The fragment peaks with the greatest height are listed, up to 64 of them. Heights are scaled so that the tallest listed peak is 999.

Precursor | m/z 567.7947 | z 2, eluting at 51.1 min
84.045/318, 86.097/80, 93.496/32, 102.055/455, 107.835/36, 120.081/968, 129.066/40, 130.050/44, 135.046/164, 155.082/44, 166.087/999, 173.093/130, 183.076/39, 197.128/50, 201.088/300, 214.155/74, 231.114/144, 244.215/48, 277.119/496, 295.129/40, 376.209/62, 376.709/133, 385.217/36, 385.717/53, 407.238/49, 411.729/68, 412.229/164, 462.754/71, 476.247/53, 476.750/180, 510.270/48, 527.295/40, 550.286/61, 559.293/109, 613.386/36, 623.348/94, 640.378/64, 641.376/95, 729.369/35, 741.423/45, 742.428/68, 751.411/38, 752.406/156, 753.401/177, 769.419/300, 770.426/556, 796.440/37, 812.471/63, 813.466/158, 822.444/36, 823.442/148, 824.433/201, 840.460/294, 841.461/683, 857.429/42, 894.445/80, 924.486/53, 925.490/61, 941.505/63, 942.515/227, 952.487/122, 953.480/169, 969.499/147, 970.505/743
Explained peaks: 166.09 y1+; 120.08 immonium F; 277.12 y2-H2O+; 102.06 immonium E; 84.05 immonium E-H2O; 201.09 EA internal; 769.42 b6+; 840.46 b7+; 823.44 b7-NH3+; 969.50 b8+; 173.09 EA-CO internal; 623.35 b5-NH3+; 86.10 immonium L/I; 214.16 a2+; 411.73 b7-H2O++; 640.38 b5+; 941.51 a8+; 376.21 b6-H2O++; 476.25 b8-H2O++; 510.27 b4-NH3+; 741.42 a6+; 527.30 b4+; 295.13 y2+; 183.08 EA-H2O internal; 751.41 b6-H2O+; 385.22 b6++; 822.44 b7-H2O+
Proposed peptides:
1) QLRELEAEF (prob. 50%)
2) QIRELEAEF (prob. 50%)
The sequence fits with Ile and with Leu.
Neutral mass: 1133.575 Da

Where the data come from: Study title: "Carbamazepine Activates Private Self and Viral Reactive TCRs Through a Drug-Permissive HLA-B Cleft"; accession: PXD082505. Sample from Homo sapiens. The study asks whether carbamazepine changes the HLA class I peptide repertoire of risk and non-risk HLA-B alleles, as part of explaining allele- and T-cell receptor-dependent carbamazepine hypersensitivity. Monoallelic 721.221 cells expressing HLA-B*15:02, HLA-B*57:01, HLA-B*58:01 or a B*58:01 T45M/E46A mutant were cultured without drug, with carbamazepine or with abacavir. Their HLA-bound peptides were profiled by immunopeptidomics (MAPPs). Sample conditions: strain: 721.221 B-lymphoblastoid cell line (monoallelic HLA); material: cells; genotype: HLA-B*15:02; treatment: no drug; extract: HLA class I-bound peptides (W6/32 immunoprecipitation, acid elution). The samples were not digested with a protease. Instrument: Orbitrap Fusion (fragmentation by HCD).